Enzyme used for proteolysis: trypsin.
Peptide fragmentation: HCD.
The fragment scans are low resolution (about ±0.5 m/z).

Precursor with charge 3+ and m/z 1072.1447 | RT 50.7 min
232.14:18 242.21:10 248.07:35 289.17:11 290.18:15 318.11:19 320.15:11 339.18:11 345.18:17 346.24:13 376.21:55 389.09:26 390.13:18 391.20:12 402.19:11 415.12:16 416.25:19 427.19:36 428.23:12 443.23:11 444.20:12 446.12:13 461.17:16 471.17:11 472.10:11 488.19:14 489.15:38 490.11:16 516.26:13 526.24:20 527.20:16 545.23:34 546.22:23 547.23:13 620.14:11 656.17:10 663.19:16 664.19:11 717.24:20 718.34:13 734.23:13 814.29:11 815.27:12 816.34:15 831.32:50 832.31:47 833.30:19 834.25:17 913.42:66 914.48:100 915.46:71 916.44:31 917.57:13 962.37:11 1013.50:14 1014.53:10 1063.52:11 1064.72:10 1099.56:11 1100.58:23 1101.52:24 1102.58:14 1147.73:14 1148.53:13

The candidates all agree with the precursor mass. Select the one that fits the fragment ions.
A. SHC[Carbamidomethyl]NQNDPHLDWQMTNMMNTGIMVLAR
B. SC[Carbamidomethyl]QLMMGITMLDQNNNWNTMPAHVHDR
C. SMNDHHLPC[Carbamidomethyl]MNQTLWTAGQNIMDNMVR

Candidate B, SC[Carbamidomethyl]QLMMGITMLDQNNNWNTMPAHVHDR. The counts of b and y ions that match are 4 for A, 15 for B and 1 for C.

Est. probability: 0.99
Matched peaks: 248.07 [b2]; 290.18 [y2]; 376.21 [b3 or b6 2+]; 416.25 [y7 2+]; 427.19 [y3]; 428.23 [y3 isotope]; 461.17 [a4 or b8 2+]; 471.17 [b4-H2O]; 489.15 [b4]; 490.11 [b4 isotope]; 526.24 [y4]; 620.14 [b5]; 663.19 [y5]; 734.23 [b6-NH3 or y6]; 831.32 [y7]; 962.37 [y8]; 1063.52 [y9]; 1147.73 [y19 2+]